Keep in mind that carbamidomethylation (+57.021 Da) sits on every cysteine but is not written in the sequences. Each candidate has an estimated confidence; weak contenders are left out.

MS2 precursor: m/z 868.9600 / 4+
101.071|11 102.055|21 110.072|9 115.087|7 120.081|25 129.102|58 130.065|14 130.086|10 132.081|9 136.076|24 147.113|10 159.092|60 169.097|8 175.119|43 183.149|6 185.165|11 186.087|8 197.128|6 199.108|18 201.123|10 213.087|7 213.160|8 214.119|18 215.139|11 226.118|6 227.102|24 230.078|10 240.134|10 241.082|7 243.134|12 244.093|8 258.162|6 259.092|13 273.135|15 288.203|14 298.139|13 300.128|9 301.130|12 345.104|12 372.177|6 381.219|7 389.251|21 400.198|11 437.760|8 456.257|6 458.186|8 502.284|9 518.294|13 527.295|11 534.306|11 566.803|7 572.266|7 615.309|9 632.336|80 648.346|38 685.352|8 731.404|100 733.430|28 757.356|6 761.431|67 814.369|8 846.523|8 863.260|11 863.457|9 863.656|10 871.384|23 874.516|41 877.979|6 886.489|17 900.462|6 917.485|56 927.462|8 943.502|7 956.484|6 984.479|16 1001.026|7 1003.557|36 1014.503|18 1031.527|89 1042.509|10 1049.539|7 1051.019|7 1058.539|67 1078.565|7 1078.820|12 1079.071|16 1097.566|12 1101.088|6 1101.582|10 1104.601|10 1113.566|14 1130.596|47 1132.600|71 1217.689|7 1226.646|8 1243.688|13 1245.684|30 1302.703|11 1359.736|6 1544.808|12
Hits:
1. RYTLNILEEIGGGQKVNDDIIVNWVNETLR picked at isotope +1	high, 90%
PTMs: none
Share of listed intensity explained: 73%
Bonds covered: 25 of 29
Measured neutral mass: 3471.811 Da (M+1 peak)
Order not fixed by the main ion series: R1-L4, G13-Q14
Peaks accounted for:
immonium Q: 101.071
immonium E: 102.055
immonium Y: 136.076
immonium W: 159.092
y1: 175.119
IV-CO internal: 185.165
GQ internal: 186.087
TL-H2O internal: 197.128
IV internal: 213.160
VN internal: 214.119
TL internal: 215.139
ND internal: 230.078
EE-H2O internal: 241.082
LE internal: 243.134
NE internal: 244.093
EE internal: 259.092
NW-CO internal: 273.135
y2: 288.203
GGGQ internal: 300.128
NW internal: 301.130
NDD internal: 345.104
LEE internal: 372.177
b6²⁺: 381.219
y3: 389.251
VNW internal: 400.198
b7²⁺: 437.760
NDDI internal: 458.186
b8²⁺: 502.284
y4: 518.294
b4: 534.306
b9²⁺: 566.803
y5-NH3: 615.309
y5: 632.336
b5: 648.346
y6: 731.404
b6: 761.431
a7: 846.523
b7: 874.516
b16-NH3²⁺: 877.979
b16²⁺: 886.489
y15²⁺: 900.462
y7: 917.485
b17²⁺: 943.502
b18²⁺: 1001.026
b8: 1003.557
y8-NH3: 1014.503
y8: 1031.527
b19-H2O²⁺: 1049.539
b19²⁺: 1058.539
a9: 1104.601
y9-NH3: 1113.566
y9: 1130.596
b9: 1132.600
a10: 1217.689
y10-NH3: 1226.646
y10: 1243.688
b10: 1245.684
b11: 1302.703
b12: 1359.736
b14: 1544.808

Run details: Taxon: Homo sapiens. Conditions of this sample: material: peripheral blood mononuclear cells; treatment: inflammatory stimulation plus dexamethasone; extract: nuclear proteins; method: Q Exactive LC-MS/MS. Proteins were proteolysed with trypsin. Ions fragmented via HCD.